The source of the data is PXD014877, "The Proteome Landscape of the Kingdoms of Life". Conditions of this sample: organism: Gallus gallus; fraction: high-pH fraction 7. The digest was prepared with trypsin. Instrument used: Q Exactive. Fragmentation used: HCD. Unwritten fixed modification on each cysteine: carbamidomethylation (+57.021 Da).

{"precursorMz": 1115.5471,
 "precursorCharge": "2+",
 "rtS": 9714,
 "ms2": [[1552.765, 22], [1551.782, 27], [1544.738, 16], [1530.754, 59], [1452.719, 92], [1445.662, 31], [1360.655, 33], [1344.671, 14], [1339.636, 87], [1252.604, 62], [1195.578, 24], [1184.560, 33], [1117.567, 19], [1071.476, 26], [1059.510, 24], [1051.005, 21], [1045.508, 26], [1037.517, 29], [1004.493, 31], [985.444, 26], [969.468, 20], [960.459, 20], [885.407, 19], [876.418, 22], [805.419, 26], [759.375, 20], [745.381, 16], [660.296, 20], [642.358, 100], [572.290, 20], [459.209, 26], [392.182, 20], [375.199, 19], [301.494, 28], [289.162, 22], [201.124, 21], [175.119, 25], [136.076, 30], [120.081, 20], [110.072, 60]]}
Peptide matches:
  LSEELQGLDQLQMDNEVLR 90%
Modifications: none
Chemical formula: C93H156N26O35S
Precursor error: -6.8 ppm
Matched intensity: 22%
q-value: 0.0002
Neutral mass: 2229.080 Da
Stretches of unproven order: L1-S2, G7-L8, D9-Q10, D14-L18
Explained peaks: 175.12 is y1, 745.38 is y6, 876.42 is y7, 1004.49 is y8, 1117.57 is y9, 1360.66 is y11, 1530.75 is y13, 201.12 is b2, 459.21 is b4, 572.29 is b5